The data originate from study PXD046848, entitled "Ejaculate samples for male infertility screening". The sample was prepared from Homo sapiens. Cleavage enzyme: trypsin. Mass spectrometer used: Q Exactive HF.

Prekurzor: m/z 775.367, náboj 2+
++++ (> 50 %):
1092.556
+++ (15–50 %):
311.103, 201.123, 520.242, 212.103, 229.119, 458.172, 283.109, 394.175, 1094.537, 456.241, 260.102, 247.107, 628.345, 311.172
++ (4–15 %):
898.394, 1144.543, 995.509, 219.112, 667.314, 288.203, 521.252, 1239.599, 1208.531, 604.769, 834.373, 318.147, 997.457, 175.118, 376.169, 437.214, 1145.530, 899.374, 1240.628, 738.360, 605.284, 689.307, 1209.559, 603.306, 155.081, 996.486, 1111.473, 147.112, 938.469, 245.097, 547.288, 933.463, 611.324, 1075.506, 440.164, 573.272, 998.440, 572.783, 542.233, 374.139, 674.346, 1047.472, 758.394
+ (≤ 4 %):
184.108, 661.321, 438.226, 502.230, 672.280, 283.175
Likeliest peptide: DLLPNVC(+57.02)AFPM(+15.99)EK
ID confidence: moderate, 75%
Close rivals: M(+15.99)YFPGYFPNELR, very weak, 15%
Fragment ions (first sequence):
147.112	y1
520.242	y4
667.314	y5
738.360	y6
898.394	y7
997.457	y8
1111.473	y9
1208.531	y10
604.769	y10^2
661.321	y11^2
229.119	b2
502.230	y4-H2O
1144.543	y10-CH4SO
201.123	a2
311.172	internal PNV
374.139	internal PM(+15.99)E
689.307	internal PNVC(+57.02)AF